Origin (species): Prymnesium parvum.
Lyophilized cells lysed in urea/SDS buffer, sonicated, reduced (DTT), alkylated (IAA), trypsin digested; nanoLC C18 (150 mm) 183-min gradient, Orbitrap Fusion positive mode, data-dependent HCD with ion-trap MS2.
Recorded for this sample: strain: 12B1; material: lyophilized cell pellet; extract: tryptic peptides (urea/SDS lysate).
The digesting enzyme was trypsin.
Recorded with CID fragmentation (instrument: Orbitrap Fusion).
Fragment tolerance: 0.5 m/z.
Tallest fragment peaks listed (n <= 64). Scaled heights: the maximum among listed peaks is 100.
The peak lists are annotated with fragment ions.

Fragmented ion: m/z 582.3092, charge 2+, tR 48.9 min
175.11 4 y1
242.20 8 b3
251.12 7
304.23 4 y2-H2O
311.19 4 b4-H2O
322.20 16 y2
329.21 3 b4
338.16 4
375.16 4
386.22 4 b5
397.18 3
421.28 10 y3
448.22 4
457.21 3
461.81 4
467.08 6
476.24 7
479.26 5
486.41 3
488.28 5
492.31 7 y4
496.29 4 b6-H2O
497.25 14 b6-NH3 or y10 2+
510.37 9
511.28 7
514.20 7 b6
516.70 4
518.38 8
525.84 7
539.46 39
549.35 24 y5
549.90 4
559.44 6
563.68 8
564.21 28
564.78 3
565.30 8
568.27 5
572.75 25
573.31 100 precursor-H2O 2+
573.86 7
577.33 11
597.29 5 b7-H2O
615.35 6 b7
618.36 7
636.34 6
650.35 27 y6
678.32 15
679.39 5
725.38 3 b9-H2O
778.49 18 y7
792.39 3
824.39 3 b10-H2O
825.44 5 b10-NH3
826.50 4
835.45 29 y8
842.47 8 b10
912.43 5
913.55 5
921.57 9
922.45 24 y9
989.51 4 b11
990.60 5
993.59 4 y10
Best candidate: LGASGQTGAVFR (0.99)
Chemical formula: C50H82N16O16; Precursor mass error: -4.8 ppm; Matched intensity: 54%; Bond coverage: 10 of 11; Organism: Prymnesium parvum; Residues the ladder does not order: L1-G2